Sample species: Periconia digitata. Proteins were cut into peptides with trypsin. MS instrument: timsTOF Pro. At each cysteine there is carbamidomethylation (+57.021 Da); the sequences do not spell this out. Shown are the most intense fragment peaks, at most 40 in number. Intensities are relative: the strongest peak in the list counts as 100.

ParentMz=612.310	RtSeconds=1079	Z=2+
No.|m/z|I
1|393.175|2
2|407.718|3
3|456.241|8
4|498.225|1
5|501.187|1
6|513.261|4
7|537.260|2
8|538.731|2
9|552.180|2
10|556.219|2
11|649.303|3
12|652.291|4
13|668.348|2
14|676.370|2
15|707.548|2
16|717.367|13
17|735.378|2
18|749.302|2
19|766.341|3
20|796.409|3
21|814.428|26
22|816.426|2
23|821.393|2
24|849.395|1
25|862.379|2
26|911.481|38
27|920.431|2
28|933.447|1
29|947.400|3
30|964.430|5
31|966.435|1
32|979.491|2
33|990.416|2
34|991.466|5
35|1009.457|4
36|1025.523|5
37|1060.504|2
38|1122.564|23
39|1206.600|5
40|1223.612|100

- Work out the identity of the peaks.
  1223.612 is precursor, 911.481 is y9, 814.428 is y8, 1122.564 is y11, 717.367 is y7, 456.241 is y9^2, 964.430 is b10, 1025.523 is y10, 513.261 is y10^2, 796.409 is y8-18, 947.400 is b10-17, 407.718 is y8^2, 537.260 is int. PPGAVD, 393.175 is b4-17, 1060.504 is b11-17, 849.395 is b9

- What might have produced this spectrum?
  #1 TPNPPGAVDDLK, almost certain, 99%

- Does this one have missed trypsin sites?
  No.

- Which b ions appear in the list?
  b9 and b10.

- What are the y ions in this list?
  y7, y8, y9, y10 and y11.